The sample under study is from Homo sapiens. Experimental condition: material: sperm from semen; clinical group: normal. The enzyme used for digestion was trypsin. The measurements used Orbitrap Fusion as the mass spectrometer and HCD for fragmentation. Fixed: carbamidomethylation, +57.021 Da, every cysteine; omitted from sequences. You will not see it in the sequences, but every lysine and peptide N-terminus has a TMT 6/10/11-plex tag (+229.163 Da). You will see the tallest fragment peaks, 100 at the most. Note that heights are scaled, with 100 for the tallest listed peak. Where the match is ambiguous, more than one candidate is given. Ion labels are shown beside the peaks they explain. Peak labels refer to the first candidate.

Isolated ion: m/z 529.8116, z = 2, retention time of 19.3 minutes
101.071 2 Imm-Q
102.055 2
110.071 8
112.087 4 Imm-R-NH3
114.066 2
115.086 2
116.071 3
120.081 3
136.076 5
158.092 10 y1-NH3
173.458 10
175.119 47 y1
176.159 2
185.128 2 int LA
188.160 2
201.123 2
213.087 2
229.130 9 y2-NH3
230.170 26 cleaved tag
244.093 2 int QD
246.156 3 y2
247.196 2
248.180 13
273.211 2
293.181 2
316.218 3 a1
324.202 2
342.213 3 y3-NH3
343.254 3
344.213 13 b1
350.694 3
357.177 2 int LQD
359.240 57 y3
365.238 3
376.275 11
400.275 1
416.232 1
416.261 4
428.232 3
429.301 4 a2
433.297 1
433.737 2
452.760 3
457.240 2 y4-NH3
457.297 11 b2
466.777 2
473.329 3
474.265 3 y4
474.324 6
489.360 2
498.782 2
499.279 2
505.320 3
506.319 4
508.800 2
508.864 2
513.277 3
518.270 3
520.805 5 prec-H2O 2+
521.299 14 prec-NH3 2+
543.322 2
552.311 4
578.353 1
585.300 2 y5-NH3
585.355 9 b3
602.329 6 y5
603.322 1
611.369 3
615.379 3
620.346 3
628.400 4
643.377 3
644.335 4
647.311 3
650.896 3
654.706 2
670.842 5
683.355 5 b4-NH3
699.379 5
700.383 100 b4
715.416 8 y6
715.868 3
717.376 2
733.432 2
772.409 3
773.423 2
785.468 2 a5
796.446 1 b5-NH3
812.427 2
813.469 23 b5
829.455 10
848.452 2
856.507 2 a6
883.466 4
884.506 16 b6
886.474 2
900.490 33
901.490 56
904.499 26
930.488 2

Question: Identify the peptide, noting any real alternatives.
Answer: NLQDLAR, probability 99%